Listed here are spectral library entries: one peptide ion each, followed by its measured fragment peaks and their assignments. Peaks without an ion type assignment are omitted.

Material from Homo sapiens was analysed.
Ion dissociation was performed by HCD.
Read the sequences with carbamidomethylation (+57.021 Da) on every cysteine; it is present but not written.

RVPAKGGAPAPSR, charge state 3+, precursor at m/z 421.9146
112.087 10 imm R-17
141.102 27 PA-28 internal
157.109 9 y1-18
169.098 21 PA internal
175.119 32 y1
228.182 9 a2
239.151 7 b2-17
256.177 22 b2
264.151 19 y5^2+
296.190 13 b6-18^2+
342.178 20 y3-17
359.204 53 y3
396.272 35 a4
424.267 32 b4
430.242 24 y4
527.295 100 y5
552.364 15 b5
655.354 12 y7
709.447 25 a8
712.375 38 y8
737.443 8 b8
Match confidence: very strong, 99%

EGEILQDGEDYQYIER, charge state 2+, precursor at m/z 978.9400
136.075 8 imm Y
169.060 17 b2-18
175.119 44 y1
187.070 20 b2
215.139 9 EI-28 internal
243.132 18 EI internal
298.104 40 b3-18
300.154 23 GEI internal
304.160 21 y2
316.114 76 b3
411.188 35 b4-18
417.245 19 y3
429.198 27 b4
580.310 26 y4
708.369 10 y5
871.433 49 y6
986.452 26 y7
1172.522 76 y9
1287.549 100 y10
1397.580 18 y11-18
1398.580 54 y11-17
1415.612 51 y11
1528.684 65 y12
Match confidence: very strong, 99%

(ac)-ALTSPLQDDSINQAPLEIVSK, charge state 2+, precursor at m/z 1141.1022
129.102 12 y1-18
227.138 15 b2
234.144 48 y2
310.175 45 b3-18
333.211 19 y3
339.200 18 PLQ internal
340.185 10 PLE internal
397.209 68 b4-18
446.296 35 y4
453.266 11 PLEI internal
454.229 13 PLQD internal
552.338 11 PLEIV internal
569.254 31 PLQDD internal
785.474 100 y7
856.505 40 y8
925.466 11 y17-17^2+
933.993 38 y17^2+
1098.609 59 y10
1298.712 13 y12
1425.666 13 b13
1496.696 12 b14
1528.756 25 y14
1866.941 42 y17
Match confidence: very strong, 99%

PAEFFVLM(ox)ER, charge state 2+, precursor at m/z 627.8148
120.081 58 imm F
141.102 71 a2
169.097 100 b2
175.119 29 y1
249.124 50 EF-28 internal
277.118 51 EF internal
298.140 87 b3
417.216 14 a4
445.209 32 b4
451.197 17 y3
500.285 17 y4-64
564.282 53 y4
592.281 12 b5
599.351 29 y5-64
663.349 54 y5
746.420 51 y6-64
810.418 66 y6
893.487 55 y7-64
957.484 51 y7
1022.532 53 y8-64
1086.529 58 y8
1093.571 36 y9-64
1157.567 39 y9
Match confidence: very strong, 99%

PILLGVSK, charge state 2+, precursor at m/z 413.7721
129.102 13 y1-18
130.086 6 y1-17
147.112 8 y1
183.148 100 a2
199.180 8 IL-28 internal
211.143 37 b2
216.133 10 y2-18
227.174 11 IL internal
234.144 34 y2
244.128 3 GVS internal
270.179 4 LGV internal
284.196 16 LLG internal
324.227 12 b3
333.212 6 y3
357.212 3 LGVS internal
372.222 2 y4-18
383.263 8 LLGV internal
390.233 28 y4
397.279 3 ILLG internal
494.334 4 b5
503.317 30 y5
598.389 4 y6-18
616.400 95 y6
729.484 35 y7
Match confidence: very strong, 99%